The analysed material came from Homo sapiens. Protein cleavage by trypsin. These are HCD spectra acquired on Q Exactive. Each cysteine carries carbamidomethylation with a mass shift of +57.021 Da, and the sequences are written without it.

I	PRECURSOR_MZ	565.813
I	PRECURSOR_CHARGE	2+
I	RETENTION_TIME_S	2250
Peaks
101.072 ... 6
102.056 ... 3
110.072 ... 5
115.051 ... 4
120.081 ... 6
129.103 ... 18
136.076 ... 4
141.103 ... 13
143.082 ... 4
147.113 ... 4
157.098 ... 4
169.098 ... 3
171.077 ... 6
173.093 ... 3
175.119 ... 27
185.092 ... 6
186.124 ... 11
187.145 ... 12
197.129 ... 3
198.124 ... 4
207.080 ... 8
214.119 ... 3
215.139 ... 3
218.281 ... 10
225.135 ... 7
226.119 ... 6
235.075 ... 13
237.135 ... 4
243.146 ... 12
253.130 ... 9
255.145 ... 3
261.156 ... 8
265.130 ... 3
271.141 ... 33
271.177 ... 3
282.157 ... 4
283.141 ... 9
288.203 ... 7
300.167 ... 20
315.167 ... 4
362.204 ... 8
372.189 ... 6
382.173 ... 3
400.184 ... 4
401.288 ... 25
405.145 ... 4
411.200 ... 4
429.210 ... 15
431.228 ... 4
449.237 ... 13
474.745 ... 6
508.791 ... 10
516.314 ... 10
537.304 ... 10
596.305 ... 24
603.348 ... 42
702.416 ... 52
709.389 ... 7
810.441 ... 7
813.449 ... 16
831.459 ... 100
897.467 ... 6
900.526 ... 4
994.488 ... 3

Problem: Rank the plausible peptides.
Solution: GK[+114.0429]EVSDLIR [almost certain, 99%]

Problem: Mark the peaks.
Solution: y7 831.459, y6 702.416, y5 603.348, y1 175.119, y3 401.288, b2 300.167, y7-18 813.449, b3 429.210, y8^2+ 537.304, y4 516.314, b2-17 283.141, y2 288.203, internal K[+114.0429]E 372.189, b2-18 282.157, b3-18 411.200, y2-17 271.177, imm E 102.056
Likely interfering peptide: M[+15.9949]SSTIFSTGGK [z=2] - y1 147.113, b2 235.075, y3 261.156, y4 362.204, y5 449.237, y6 596.305, y7 709.389, y8 810.441, y9 897.467